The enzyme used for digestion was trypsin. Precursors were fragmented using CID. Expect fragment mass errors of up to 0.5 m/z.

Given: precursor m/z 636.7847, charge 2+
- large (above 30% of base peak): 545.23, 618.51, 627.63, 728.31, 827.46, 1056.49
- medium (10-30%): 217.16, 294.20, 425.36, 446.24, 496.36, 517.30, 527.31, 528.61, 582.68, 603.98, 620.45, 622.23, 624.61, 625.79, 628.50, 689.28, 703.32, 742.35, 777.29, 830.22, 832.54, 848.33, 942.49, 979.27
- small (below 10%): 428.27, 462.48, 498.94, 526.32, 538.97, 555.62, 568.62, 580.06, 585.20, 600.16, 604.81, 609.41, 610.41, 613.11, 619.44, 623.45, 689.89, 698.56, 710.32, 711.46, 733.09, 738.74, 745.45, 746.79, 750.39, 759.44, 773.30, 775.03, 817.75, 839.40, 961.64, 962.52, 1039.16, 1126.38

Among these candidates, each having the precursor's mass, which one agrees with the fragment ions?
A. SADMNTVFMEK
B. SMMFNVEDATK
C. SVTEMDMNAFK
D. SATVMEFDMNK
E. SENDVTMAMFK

E: SENDVTMAMFK. How many b and y ions match? 2 for A, 5 for B, 5 for C, 2 for D and 16 for E.

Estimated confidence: 99%
Marked peaks: 728.31 y6, 627.63 parent-18^2, 1056.49 y9, 545.23 b5, 827.46 y7, 425.36 y3, 446.24 b4, 942.49 y8, 496.36 y4, 848.33 b8, 294.20 y2, 527.31 b5-18, 979.27 b9, 777.29 b7, 217.16 b2, 517.30 a5, 1126.38 b10, 428.27 b4-18, 710.32 y6-18, 609.41 y5-18